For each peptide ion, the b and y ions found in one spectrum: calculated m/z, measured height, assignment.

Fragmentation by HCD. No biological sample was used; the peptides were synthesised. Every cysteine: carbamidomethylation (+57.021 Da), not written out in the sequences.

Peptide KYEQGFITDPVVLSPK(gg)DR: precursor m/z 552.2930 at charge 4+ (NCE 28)
(175.119 6%) "y1"
(275.137 5%) "b4^2+"
(290.146 2%) "y2"
(292.166 2%) "b2"
(303.648 5%) "b5^2+"
(315.172 28%) "y4^2+"
(358.688 14%) "y5^2+"
(375.552 9%) "y9^3+"
(377.182 8%) "b6^2+"
(415.230 6%) "y6^2+"
(421.208 5%) "b3"
(433.724 3%) "b7^2+"
(464.764 3%) "y7^2+"
(484.248 8%) "b8^2+"
(485.272 3%) "y12^3+"
(514.298 2%) "y8^2+"
(532.284 2%) "y3"
(541.761 3%) "b9^2+"
(549.267 7%) "b4"
(562.825 100%) "y9^2+"
(590.288 8%) "b10^2+"
(606.288 63%) "b5"
(620.338 17%) "y10^2+"
(629.337 76%) "y4"
(639.822 3%) "b11^2+"
(670.862 19%) "y11^2+"
(689.356 2%) "b12^2+"
(716.369 92%) "y5"
(727.404 15%) "y12^2+"
(745.898 2%) "b13^2+"
(753.357 99%) "b6"
(800.938 2%) "y13^2+"
(829.453 86%) "y6"
(866.441 25%) "b7"
(928.521 58%) "y7"
(967.488 2%) "b8"
(1027.589 8%) "y8"
(1082.515 8%) "b9"
(1124.642 10%) "y9"

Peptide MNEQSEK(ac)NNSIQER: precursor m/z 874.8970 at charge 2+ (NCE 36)
(175.119 44%) "y1"
(246.091 63%) "b2"
(304.162 27%) "y2"
(375.133 41%) "b3"
(432.220 56%) "y3"
(503.192 5%) "b4"
(545.304 28%) "y4"
(590.224 3%) "b5"
(632.336 43%) "y5"
(746.379 43%) "y6"
(860.422 80%) "y7"
(1030.528 72%) "y8"
(1159.570 48%) "y9"
(1246.602 100%) "y10"
(1374.661 17%) "y11"
(1503.703 11%) "y12"
(1617.746 2%) "y13"

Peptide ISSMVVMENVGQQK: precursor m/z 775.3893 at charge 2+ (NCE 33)
(147.113 8%) "y1"
(201.123 17%) "b2"
(275.171 15%) "y2"
(288.155 25%) "b3"
(403.230 9%) "y3"
(419.196 12%) "b4"
(460.251 65%) "y4"
(518.264 15%) "b5"
(559.320 23%) "y5"
(617.333 4%) "b6"
(673.363 33%) "y6"
(802.405 40%) "y7"
(933.446 82%) "y8"
(1032.514 100%) "y9"
(1090.527 1%) "b10"
(1131.583 32%) "y10"
(1262.623 8%) "y11"
(1349.655 10%) "y12"
(1436.687 6%) "y13"

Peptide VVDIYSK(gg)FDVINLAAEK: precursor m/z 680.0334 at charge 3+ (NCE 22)
(147.113 3%) "y1"
(199.144 38%) "b2"
(276.155 2%) "y2"
(314.171 21%) "b3"
(347.193 6%) "y3"
(379.724 3%) "y7^2+"
(418.230 8%) "y4"
(427.255 11%) "b4"
(429.258 2%) "y8^2+"
(531.314 5%) "y5"
(560.306 3%) "y10^2+"
(590.318 6%) "b5"
(591.295 7%) "b9^2+"
(640.830 6%) "b10^2+"
(645.357 22%) "y6"
(677.350 2%) "b6"
(681.375 8%) "y11^2+"
(697.372 3%) "b11^2+"
(724.891 20%) "y12^2+"
(754.393 2%) "b12^2+"
(758.441 21%) "y7"
(806.422 40%) "y13^2+"
(857.509 8%) "y8"
(862.965 14%) "y14^2+"
(919.488 2%) "b7"
(920.478 100%) "y15^2+"
(970.012 10%) "y16^2+"
(972.536 8%) "y9"
(1066.557 1%) "b8"
(1119.604 7%) "y10"
(1181.584 3%) "b9"
(1280.652 4%) "b10"
(1448.774 1%) "y12"

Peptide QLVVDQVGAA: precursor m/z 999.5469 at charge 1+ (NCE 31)
(242.150 59%) "b2"
(341.218 100%) "b3"
(440.287 17%) "b4"
(555.314 34%) "b5"
(683.372 40%) "b6"
(782.441 18%) "b7"